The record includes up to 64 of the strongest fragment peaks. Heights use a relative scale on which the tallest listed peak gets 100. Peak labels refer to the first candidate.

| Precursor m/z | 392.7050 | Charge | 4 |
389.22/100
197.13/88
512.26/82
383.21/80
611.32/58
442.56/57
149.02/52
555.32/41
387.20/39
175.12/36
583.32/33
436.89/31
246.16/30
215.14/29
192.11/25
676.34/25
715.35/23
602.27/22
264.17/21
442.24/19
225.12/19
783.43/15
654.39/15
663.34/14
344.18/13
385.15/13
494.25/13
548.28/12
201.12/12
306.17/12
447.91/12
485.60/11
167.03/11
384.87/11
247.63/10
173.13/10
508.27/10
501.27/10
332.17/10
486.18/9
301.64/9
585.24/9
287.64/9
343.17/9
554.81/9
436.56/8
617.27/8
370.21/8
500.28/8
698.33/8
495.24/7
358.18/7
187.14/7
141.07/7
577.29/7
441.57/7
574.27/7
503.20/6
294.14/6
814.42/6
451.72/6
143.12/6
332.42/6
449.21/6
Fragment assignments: y1 +R 175.12 | y2 +A 246.16 | y3 +H 383.21 | y3++ 192.11 | y4 +E 512.26 | y5 +V 611.32 | y5++ 306.17 | y9++ 554.81 | y9+++ 370.21 | y10++ +G 583.32 | y10+++ 389.22 | y11++ +C[Carbamidomethyl] 663.34 | y11+++ 442.56 | y11++++ 332.17 | y4-H2O 494.25 | y4-H2O++ 247.63 | b2-H2O 225.12 | b3-H2O 385.15 | a2 215.14 | int. GER 343.17 | int. GERV 442.24 | int. C[Carbamidomethyl]GER 503.20 | y11++++ isotope 332.42
Possible peptides:
1. ELC[Carbamidomethyl]GERVIVEHAR, confident, 99%
Formula: C65H110N22O21S; Theoretical neutral mass: 1566.7937 Da; Precursor mass error: -1.8 ppm; Share of listed intensity explained: 52%; Bond coverage: 8 of 12; Taxon: Homo sapiens; Measured neutral mass: 1566.791 Da

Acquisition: This sample is of Homo sapiens origin. The sample: strain: NB4; material: cells; medium: RPMI-1640; method: label-free nanoLC-MS/MS, Q Exactive, Top10 HCD. Proteins were subjected to digestion with trypsin. The experiment used HCD for fragmentation.